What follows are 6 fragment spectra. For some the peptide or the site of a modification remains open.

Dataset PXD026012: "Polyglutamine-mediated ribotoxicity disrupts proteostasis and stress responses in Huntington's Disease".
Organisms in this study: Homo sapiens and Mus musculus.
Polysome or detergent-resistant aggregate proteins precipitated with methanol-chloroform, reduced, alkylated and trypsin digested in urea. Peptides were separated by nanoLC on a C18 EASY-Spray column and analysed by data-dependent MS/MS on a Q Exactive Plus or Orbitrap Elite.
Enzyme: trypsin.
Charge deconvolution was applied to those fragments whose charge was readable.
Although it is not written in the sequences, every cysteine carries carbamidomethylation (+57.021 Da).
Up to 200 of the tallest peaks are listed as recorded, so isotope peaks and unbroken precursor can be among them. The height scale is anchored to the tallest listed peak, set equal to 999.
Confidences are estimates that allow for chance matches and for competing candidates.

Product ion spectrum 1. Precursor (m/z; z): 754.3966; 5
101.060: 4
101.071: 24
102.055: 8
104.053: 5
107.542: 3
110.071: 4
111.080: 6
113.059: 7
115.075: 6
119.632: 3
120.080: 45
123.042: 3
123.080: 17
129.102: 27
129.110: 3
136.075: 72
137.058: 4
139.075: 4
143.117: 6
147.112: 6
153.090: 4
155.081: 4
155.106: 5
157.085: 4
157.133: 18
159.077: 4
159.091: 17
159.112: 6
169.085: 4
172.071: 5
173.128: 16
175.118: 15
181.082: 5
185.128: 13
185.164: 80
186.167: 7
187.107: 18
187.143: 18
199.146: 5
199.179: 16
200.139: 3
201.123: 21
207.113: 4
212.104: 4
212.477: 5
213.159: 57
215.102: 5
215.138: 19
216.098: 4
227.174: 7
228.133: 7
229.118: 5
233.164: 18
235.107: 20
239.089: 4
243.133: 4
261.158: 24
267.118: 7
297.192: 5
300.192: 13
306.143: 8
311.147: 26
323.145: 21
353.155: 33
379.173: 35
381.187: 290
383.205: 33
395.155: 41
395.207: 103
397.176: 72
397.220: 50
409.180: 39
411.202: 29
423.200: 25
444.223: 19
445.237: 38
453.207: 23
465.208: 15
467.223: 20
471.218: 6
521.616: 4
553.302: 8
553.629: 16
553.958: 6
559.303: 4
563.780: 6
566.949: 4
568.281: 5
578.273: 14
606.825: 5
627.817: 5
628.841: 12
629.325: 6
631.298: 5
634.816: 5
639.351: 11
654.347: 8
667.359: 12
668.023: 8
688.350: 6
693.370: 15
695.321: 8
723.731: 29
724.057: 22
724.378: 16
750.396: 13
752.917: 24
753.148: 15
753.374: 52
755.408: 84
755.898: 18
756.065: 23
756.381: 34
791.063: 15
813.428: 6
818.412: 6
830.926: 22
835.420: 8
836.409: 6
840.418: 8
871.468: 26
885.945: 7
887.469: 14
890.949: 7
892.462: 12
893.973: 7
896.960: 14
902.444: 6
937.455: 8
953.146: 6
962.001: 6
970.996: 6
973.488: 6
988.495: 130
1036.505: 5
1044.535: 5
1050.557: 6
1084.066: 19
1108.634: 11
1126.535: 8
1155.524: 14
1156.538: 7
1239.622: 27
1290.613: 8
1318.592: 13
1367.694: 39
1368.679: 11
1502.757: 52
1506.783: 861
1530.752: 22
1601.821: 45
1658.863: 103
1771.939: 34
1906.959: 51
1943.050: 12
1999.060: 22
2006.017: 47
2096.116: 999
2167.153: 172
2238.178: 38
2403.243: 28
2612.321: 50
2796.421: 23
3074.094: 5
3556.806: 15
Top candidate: IVSLFAEHNDLQYAAPGGLIGVGTKIDPTLCRADR
P(correct): 0.90
Other contenders: none found
Identified fragments:
* 101.071 = imm Q
* 102.055 = imm E
* 110.071 = imm H
* 120.080 = imm F
* 136.075 = imm Y
* 155.081 = int(PG)
* 159.077 = int(GT)
* 159.112 = int(VS-CO)
* 173.128 = int(SL-CO)
* 175.118 = y1+
* 185.164 = a2+
* 186.167 = a2+ M+1
* 187.107 = int(VS)
* 187.143 = int(TL-CO)
* 199.179 = int(LI-CO)
* 201.123 = int(SL)
* 207.113 = int(YA-CO)
* 212.104 = int(PGG)
* 213.159 = b2+
* 215.138 = int(TL)
* 227.174 = int(LI)
* 228.133 = int(GGL)
* 229.118 = int(DL)
* 233.164 = int(LF-CO)
* 235.107 = int(YA)
* 261.158 = int(LF)
* 300.192 = b3+
* 306.143 = int(YAA)
* 471.218 = int(NDLQ)
* 553.629 = y15+++
* 563.780 = b10++
* 988.495 = y8+
* 1084.066 = b21++
* 1126.535 = b10+
* 1239.622 = b11+
* 1367.694 = b12+
* 1502.757 = y13+
* 1530.752 = b13+
* 1601.821 = b14+
* 1658.863 = y15+
* 1771.939 = y16+
* 1999.060 = y19+
* 2096.116 = y20+
* 2167.153 = b21+
* 2238.178 = y22+

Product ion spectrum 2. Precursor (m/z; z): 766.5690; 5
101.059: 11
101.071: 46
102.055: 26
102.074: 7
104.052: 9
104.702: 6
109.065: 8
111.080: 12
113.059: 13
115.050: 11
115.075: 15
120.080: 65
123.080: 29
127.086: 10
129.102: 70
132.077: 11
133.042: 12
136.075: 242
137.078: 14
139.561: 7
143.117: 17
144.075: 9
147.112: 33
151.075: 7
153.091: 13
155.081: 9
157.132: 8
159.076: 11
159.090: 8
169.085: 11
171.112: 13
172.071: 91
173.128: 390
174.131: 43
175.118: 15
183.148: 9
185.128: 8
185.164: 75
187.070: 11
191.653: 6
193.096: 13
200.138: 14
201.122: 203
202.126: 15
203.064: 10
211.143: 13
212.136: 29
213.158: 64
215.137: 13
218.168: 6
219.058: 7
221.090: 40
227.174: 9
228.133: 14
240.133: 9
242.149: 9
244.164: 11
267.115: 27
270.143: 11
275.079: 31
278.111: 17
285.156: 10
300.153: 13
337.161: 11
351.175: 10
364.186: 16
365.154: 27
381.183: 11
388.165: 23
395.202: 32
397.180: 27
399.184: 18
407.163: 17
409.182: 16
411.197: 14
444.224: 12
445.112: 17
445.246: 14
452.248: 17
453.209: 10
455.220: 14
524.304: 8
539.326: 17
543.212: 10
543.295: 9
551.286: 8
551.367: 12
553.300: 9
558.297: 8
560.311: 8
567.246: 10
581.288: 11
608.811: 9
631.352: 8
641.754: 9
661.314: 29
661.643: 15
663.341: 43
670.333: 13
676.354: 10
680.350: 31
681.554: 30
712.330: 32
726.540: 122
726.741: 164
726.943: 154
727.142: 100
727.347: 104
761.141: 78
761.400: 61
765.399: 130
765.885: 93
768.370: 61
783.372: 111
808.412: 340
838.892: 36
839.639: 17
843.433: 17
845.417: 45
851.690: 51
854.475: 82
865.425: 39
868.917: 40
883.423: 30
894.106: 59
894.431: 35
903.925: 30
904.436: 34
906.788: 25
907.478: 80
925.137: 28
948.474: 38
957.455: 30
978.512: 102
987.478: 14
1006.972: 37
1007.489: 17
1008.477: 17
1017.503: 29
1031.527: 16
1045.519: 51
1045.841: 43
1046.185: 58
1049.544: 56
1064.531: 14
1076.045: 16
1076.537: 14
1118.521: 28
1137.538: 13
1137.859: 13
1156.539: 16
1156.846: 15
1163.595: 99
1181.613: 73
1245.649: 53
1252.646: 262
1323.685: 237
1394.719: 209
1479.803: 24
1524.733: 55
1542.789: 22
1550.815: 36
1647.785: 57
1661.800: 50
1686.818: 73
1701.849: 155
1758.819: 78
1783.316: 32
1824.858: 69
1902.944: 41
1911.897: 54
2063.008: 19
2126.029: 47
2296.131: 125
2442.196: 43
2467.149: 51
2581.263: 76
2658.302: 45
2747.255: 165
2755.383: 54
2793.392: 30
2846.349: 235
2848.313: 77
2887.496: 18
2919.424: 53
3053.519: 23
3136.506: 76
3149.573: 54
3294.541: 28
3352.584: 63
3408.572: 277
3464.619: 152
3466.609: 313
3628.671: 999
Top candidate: TVYGGGCSEM(ox)LMAHAVTQLANRTPGKEAVAMESFAK
P(correct): 0.50
Other contenders: TVYGGGCSEMLM(ox)AHAVTQLANRTPGKEAVAMESFAK 0.40
Too few site-determining ions to place the modification firmly.
Identified fragments for the first candidate:
* 101.071 = imm Q
* 102.055 = imm E
* 102.074 = imm Q M+1
* 104.052 = imm M
* 120.080 = imm F
* 129.102 = y1-H2O+
* 133.042 = imm C(cam)
* 136.075 = imm Y
* 137.078 = imm Y M+1
* 147.112 = y1+
* 172.071 = int(GGG)
* 173.128 = a2+
* 174.131 = a2+ M+1
* 200.138 = y2-H2O+
* 201.122 = b2+
* 202.126 = b2+ M+1
* 242.149 = int(AVA)
* 275.079 = int(GGC)
* 278.111 = int(YGG)
* 300.153 = int(EAV)
* 364.186 = b3+
* 452.248 = y4+
* 581.288 = y5+
* 712.330 = y6+
* 726.540 = y34^5
* 726.741 = y34^5 M+1
* 726.943 = y34^5 M+2
* 727.142 = y34^5 M+3
* 783.372 = y7+
* 865.425 = y8-NH3+
* 1045.519 = y29+++
* 1647.785 = y30++
* 1902.944 = y18-NH3+
* 2658.302 = y25+
* 2747.255 = b26+
* 3294.541 = y30+
* 3408.572 = y32+
* 3464.619 = b33+
* 3628.671 = y34+

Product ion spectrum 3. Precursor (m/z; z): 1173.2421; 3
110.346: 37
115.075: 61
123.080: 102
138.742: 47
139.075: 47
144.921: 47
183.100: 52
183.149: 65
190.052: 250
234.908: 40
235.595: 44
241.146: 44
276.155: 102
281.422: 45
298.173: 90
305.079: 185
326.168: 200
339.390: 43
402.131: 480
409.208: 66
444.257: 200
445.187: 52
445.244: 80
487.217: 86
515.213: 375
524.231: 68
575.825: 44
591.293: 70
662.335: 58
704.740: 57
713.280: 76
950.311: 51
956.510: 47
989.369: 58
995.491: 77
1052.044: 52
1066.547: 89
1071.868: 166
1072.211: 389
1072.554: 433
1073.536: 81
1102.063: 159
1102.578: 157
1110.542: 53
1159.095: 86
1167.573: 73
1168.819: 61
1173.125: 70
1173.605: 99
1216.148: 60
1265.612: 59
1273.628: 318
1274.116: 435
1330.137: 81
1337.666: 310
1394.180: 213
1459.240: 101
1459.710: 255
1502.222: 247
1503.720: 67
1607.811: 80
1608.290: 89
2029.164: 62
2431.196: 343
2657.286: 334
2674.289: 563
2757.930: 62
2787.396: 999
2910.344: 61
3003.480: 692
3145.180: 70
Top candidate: (ac)-M(ox)DPLSELQDDLTLDDTSQALNQLKLASIDEK
P(correct): 0.90
Other contenders: none found
Identified fragments:
* 190.052 = b1+
* 276.155 = y2+
* 298.173 = int(PLS)
* 305.079 = b2+
* 326.168 = int(DPL)
* 402.131 = b3+
* 445.187 = int(DDLT)
* 487.217 = a4+
* 515.213 = b4+
* 591.293 = y5+
* 662.335 = y6+
* 713.280 = b6-H2O+
* 1102.063 = y20++
* 1167.573 = p-NH3+++
* 1273.628 = y23++
* 1337.666 = y24++
* 1394.180 = y25++
* 1502.222 = y27++
* 2431.196 = y22+
* 2657.286 = y24-NH3+
* 2674.289 = y24+
* 2787.396 = y25+
* 2910.344 = b26-NH3+
* 3003.480 = y27+

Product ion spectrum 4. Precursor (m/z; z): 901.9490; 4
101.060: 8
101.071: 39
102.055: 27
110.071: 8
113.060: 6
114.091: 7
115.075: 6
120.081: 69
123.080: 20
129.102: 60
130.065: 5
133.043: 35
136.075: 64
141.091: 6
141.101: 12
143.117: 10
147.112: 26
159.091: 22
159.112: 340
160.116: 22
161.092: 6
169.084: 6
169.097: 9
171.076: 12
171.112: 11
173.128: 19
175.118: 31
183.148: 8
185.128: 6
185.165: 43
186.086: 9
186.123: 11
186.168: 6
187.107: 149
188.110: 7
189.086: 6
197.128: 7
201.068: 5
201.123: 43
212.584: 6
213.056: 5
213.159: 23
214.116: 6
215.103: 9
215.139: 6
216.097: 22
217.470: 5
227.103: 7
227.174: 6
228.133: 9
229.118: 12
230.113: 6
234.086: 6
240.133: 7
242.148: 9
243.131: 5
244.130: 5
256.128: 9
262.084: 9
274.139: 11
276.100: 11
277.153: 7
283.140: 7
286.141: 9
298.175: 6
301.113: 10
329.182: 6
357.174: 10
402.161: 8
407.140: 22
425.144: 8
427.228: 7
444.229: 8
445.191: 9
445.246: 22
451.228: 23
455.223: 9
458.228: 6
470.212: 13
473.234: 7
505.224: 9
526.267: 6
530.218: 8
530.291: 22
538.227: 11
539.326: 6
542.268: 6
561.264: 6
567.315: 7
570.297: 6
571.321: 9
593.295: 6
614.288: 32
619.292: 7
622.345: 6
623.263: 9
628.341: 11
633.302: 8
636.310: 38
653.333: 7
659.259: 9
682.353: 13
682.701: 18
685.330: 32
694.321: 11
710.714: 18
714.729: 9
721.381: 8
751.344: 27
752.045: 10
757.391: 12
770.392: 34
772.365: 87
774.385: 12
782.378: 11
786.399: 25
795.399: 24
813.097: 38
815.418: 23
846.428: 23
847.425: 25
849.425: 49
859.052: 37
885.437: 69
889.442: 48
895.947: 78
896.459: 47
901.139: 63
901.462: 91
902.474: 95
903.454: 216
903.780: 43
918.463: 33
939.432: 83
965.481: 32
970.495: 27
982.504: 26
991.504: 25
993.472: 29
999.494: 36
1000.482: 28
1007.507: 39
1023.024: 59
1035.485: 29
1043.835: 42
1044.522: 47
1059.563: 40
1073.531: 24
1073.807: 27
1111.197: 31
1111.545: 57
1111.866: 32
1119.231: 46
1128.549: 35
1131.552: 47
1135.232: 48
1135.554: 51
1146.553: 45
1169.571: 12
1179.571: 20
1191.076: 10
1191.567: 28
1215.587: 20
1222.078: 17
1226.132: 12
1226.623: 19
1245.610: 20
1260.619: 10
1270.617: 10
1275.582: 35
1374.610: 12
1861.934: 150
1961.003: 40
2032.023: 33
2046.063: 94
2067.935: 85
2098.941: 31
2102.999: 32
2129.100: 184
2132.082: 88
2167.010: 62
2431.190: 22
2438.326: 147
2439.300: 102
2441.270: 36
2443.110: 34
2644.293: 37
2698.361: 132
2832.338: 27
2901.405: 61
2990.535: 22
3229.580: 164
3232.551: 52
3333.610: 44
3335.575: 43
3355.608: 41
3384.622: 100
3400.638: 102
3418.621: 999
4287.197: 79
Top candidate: SVSTTNIAGHFNDESPLGLRQILSQSTDSLNM(ox)R
P(correct): 0.90
Other contenders: none found
Identified fragments:
* 101.071 = imm Q
* 102.055 = imm E
* 110.071 = imm H
* 120.081 = imm F
* 159.112 = a2+
* 160.116 = a2+ M+1
* 169.097 = b2-H2O+
* 175.118 = y1+
* 187.107 = b2+
* 188.110 = b2+ M+1
* 242.148 = int(IAG)
* 256.128 = b3-H2O+
* 274.139 = b3+
* 298.175 = int(SPL)
* 329.182 = int(TNI)
* 357.174 = b4-H2O+
* 458.228 = b5-H2O+
* 470.212 = y8++
* 619.292 = y5-NH3+
* 636.310 = y5+
* 682.353 = y18+++
* 751.344 = y6+
* 774.385 = b8+
* 889.442 = b25+++
* 918.463 = b26+++
* 939.432 = y8+
* 1023.024 = y18++
* 1043.835 = y28+++
* 1111.197 = y30+++
* 1169.571 = b22++
* 1179.571 = y21-H2O++
* 1226.132 = b23++
* 1226.623 = b23++ M+1
* 1245.610 = y22++
* 1260.619 = b24-H2O++
* 2132.082 = y19+
* 3400.638 = y31-H2O+
* 3418.621 = y31+

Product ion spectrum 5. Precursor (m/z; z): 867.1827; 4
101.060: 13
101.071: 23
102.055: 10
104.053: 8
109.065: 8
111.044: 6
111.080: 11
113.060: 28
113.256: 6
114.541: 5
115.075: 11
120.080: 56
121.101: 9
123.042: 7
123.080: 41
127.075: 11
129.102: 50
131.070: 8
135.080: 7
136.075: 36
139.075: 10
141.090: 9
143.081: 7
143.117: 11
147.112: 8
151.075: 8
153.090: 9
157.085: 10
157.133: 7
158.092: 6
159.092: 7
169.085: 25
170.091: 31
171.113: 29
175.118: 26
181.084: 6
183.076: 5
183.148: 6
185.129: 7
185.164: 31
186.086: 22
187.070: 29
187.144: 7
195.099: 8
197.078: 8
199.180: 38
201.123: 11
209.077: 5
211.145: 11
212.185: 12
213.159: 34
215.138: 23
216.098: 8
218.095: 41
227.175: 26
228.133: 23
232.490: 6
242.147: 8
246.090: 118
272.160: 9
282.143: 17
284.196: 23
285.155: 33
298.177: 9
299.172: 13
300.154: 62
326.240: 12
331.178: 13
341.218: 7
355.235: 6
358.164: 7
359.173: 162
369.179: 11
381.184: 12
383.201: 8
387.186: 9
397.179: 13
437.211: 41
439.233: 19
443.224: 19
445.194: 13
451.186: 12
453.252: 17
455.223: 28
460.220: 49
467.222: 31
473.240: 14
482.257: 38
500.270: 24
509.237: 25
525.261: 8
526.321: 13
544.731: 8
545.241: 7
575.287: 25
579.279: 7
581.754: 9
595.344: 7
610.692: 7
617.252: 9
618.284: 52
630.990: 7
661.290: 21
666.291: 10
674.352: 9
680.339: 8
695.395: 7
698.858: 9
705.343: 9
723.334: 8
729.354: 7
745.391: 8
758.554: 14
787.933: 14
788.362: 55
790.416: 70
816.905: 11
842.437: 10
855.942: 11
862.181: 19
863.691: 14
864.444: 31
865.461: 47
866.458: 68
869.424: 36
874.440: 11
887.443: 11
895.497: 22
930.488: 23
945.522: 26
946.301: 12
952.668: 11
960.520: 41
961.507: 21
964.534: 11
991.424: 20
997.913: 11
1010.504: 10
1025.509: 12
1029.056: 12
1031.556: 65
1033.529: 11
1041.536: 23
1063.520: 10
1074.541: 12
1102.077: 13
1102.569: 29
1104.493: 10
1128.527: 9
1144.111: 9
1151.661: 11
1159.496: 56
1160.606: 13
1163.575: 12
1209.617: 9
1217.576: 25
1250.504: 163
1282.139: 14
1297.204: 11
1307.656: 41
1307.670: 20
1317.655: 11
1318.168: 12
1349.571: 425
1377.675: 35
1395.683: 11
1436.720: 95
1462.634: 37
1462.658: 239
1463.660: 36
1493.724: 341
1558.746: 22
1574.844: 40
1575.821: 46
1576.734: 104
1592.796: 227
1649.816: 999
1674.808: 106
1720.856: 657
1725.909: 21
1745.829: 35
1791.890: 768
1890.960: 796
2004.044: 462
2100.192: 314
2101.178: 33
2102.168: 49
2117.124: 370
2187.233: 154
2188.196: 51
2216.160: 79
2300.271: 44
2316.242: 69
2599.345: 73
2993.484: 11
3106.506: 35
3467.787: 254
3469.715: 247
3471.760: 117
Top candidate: NMITGTSQADCAVLIVAAGVGEFEAGISKNGQTR
P(correct): 0.98
Other contenders: none found
Identified fragments:
* 101.071 = imm Q
* 102.055 = imm E
* 104.053 = imm M
* 120.080 = imm F
* 143.081 = int(AA)
* 143.117 = int(AV-CO)
* 158.092 = y1-NH3+
* 171.113 = int(AV)
* 175.118 = y1+
* 185.164 = int(VL-CO)
* 186.086 = int(GQ)
* 187.070 = int(AD)
* 187.144 = int(IT-CO)
* 199.180 = int(LI-CO)
* 201.123 = int(IS)
* 213.159 = int(VL)
* 215.138 = int(IT)
* 216.098 = int(SQ)
* 218.095 = a2+
* 227.175 = int(LI)
* 228.133 = int(AGV)
* 242.147 = int(VAA)
* 246.090 = b2+
* 272.160 = int(ITG)
* 284.196 = int(AVL)
* 285.155 = int(AGVG)
* 299.172 = int(VAAG)
* 326.240 = int(VLI)
* 331.178 = a3+
* 355.235 = int(IVAA)
* 359.173 = b3+
* 460.220 = b4+
* 575.287 = y5+
* 618.284 = b6+
* 630.990 = y19+++
* 790.416 = y7+
* 816.905 = y16-NH3++
* 887.443 = y18-H2O++
* 960.520 = y9+
* 1031.556 = y10+
* 1144.111 = y23++
* 1160.606 = y11+
* 1250.504 = b12+
* 1307.670 = y12+
* 1349.571 = b13+
* 1436.720 = y13+
* 1462.658 = b14+
* 1463.660 = b14+ M+1
* 1493.724 = y14+
* 1592.796 = y15+
* 1649.816 = y16+
* 1674.808 = b16+
* 1720.856 = y17+
* 1791.890 = y18+
* 1890.960 = y19+
* 2004.044 = y20+
* 2117.124 = y21+

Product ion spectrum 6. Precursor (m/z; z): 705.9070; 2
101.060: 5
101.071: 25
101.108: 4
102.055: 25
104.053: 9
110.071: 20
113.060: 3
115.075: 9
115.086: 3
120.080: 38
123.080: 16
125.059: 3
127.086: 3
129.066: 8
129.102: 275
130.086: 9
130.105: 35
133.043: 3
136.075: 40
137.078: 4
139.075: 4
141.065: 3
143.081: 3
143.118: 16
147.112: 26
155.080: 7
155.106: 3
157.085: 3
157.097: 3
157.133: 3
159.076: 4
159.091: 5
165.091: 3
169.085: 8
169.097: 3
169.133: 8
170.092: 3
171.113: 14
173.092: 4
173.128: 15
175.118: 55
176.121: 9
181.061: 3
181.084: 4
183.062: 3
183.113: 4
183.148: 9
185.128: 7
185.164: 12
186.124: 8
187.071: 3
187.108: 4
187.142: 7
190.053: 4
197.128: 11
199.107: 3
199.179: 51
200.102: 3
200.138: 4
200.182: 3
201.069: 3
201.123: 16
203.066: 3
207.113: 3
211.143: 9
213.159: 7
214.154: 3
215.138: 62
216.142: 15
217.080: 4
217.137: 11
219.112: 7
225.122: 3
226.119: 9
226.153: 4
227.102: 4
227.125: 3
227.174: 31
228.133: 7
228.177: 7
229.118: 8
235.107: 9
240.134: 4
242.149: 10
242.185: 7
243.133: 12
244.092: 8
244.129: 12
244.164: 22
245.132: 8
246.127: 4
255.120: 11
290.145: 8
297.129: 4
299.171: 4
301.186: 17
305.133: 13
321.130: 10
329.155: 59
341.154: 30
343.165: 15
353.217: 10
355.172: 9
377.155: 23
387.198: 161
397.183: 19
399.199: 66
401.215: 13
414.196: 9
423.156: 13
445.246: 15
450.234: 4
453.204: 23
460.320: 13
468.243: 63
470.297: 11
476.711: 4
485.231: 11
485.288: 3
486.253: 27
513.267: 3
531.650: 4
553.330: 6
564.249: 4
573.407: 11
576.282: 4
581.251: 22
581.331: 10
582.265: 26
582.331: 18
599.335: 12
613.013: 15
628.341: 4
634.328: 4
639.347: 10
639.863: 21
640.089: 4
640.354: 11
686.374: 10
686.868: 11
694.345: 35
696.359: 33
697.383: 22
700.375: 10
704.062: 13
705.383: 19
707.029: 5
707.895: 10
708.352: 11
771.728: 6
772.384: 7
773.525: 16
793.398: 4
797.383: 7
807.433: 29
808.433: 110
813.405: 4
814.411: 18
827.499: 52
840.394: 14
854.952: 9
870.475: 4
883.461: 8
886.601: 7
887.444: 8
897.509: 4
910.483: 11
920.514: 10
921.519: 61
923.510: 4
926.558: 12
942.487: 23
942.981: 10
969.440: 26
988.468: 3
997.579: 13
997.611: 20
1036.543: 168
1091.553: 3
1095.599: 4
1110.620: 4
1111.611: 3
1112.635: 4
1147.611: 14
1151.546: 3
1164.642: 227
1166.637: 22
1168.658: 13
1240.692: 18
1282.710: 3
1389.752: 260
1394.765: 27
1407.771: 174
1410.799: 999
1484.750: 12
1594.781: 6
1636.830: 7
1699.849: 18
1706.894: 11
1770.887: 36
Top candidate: GLQDVLRTNLGPK
P(correct): 0.90
Other contenders: none found
Identified fragments:
* 101.071 = imm Q
* 101.108 = imm K
* 129.102 = y1-H2O+
* 130.086 = y1-NH3+
* 130.105 = y1-H2O+ M+1
* 143.118 = a2+
* 147.112 = y1+
* 171.113 = b2+
* 226.153 = y2-H2O+
* 244.164 = y2+
* 299.171 = b3+
* 301.186 = y3+
* 414.196 = b4+
* 513.267 = b5+
* 697.383 = p-NH3++
* 997.611 = y9+
* 1110.620 = b10+
* 1112.635 = y10+
* 1240.692 = y11+
* 1410.799 = p+